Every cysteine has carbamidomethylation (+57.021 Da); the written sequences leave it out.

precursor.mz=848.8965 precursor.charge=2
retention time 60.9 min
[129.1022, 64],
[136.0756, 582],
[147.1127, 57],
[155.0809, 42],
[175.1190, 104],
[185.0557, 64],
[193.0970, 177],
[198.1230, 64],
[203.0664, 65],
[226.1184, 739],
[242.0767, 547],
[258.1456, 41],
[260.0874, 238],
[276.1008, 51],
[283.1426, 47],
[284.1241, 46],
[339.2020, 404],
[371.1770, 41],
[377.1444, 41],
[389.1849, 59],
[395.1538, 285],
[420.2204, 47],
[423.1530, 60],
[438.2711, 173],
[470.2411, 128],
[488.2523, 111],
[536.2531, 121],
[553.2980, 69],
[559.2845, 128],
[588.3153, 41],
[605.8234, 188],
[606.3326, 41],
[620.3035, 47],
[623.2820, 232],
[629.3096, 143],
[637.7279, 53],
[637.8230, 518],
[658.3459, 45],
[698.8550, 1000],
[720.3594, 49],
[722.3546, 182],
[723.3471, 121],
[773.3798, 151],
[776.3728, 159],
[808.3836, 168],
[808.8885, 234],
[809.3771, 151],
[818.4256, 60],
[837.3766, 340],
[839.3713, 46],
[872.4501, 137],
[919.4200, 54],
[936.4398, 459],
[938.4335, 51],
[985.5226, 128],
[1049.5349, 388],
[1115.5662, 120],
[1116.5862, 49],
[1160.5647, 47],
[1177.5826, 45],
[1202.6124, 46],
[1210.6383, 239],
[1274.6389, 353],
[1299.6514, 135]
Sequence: DSGYPQIVDVSNM[+15.9949]QK (99%)
Modifications: oxidation on M13
Chemical formula: C71H113N19O27S
Monoisotopic mass: 1695.7774 Da
Precursor mass error: +0.6 ppm
Share of listed intensity explained: 67%
From protein: MAX gene-associated protein (MGA, Q8IWI9)
Location: 2724-2738
Explained peaks:
- y1-H2O, 129.1022
- imm Y, 136.0756
- y1, 147.1127
- b2-H2O, 185.0557
- internal PQ-CO, 198.1230
- b2, 203.0664
- internal PQ, 226.1184
- b3-H2O, 242.0767
- y2-NH3, 258.1456
- b3, 260.0874
- internal M[+15.9949]Q, 276.1008
- internal PQI, 339.2020
- internal YPQ, 389.1849
- a4, 395.1538
- b4, 423.1530
- internal PQIV, 438.2711
- y4, 536.2531
- internal PQIVD, 553.2980
- y5-CH4SO, 559.2845
- y11-CH4SO 2+, 605.8234
- y5, 623.2820
- y11-NH3 2+, 629.3096
- y11 2+, 637.8230
- y6, 722.3546
- y7-CH4SO, 773.3798
- y7, 837.3766
- y8-CH4SO, 872.4501
- y8-NH3, 919.4200
- y8, 936.4398
- y9, 1049.5349
- y10-NH3, 1160.5647
- y10, 1177.5826
- y11-CH4SO, 1210.6383
- y11, 1274.6389

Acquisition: Taxon: Homo sapiens. Sample details: strain: SNU175. Proteins were digested with trypsin. Fragmentation mode: HCD.